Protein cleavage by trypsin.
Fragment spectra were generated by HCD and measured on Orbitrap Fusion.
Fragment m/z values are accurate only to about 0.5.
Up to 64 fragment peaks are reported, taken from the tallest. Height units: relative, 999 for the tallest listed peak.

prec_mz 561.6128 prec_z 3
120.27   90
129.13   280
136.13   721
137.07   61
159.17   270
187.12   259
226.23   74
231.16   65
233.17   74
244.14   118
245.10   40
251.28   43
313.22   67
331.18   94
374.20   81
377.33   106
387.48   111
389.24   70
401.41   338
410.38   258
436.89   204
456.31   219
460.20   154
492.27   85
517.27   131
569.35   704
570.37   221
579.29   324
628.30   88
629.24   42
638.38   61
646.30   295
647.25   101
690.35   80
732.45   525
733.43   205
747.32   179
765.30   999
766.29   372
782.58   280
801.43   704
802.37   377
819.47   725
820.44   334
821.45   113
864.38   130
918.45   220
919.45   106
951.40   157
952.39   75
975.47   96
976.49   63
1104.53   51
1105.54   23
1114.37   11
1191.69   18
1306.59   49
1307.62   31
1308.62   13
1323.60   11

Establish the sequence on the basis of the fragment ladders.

The precursor, m/z 561.6128 with charge state 3+, has neutral mass 1681.817 Da.

y-ion ladder, read starting at the C-terminus, from H2O plus a proton (19.018):
y1 120.27: +101.25 = T
y3 377.33: +257.06 = maybe A + W, or E + K/Q, or R + T; order not shown
y4 492.27: +114.94 = D
y5 579.29: +87.02 = S
y(n) 765.30: +186.01 = maybe W, or A + D, or E + G, or S + V; order not shown
y(n) 864.38: +99.08 = V
y(n) 951.40: +87.02 = S
y(n) 1114.37: +162.97 = Y
Gap between the last y ion and the whole peptide (MH+): 568.45 = a gap, left open

Take a proton (1.007) as the start and read the b series from the N-terminus:
b(n) 456.31: +455.30 = a gap, left open
b(n) 569.35: +113.04 = L/I
b(n) 732.45: +163.10 = Y
b(n) 819.47: +87.02 = S
b(n) 918.45: +98.98 = V
b(n) 975.47: +57.02 = G
b(n) 1104.53: +129.06 = E
b(n) 1191.69: +87.16 = S
b(n) 1306.59: +114.90 = D
MH+ less water exceeds the last b ion by 358.22, corresponding to a gap, left open

From these steps alone: {455.30}LYSVGESD{257.06}T. L is written for L/I.

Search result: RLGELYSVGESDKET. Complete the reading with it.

455.30 = RLGE (calculated 455.249)
257.06 = KE (calculated 257.138)
Whole peptide: calculated 1681.816 Da, measured 1681.817.

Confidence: near certain
Ion assignments:
  120.27 y1
  129.13 a1
  136.13 imm Y
  231.16 y2-H2O
  374.20 y7-H2O++
  377.33 y3
  401.41 b7-H2O++
  410.38 b7++
  456.31 b4
  460.20 b8++
  492.27 y4
  569.35 b5
  570.37 b5 M+1
  579.29 y5
  690.35 y6-H2O
  732.45 b6
  733.43 b6 M+1
  747.32 y7-H2O
  765.30 y7
  766.29 y7 M+1
  782.58 b14++
  801.43 b7-H2O
  802.37 b7-H2O M+1
  819.47 b7
  820.44 b7 M+1
  864.38 y8
  918.45 b8
  919.45 b8 M+1
  951.40 y9
  952.39 y9 M+1
  975.47 b9
  976.49 b9 M+1
  1104.53 b10
  1105.54 b10 M+1
  1114.37 y10
  1191.69 b11
  1306.59 b12
  1307.62 b12 M+1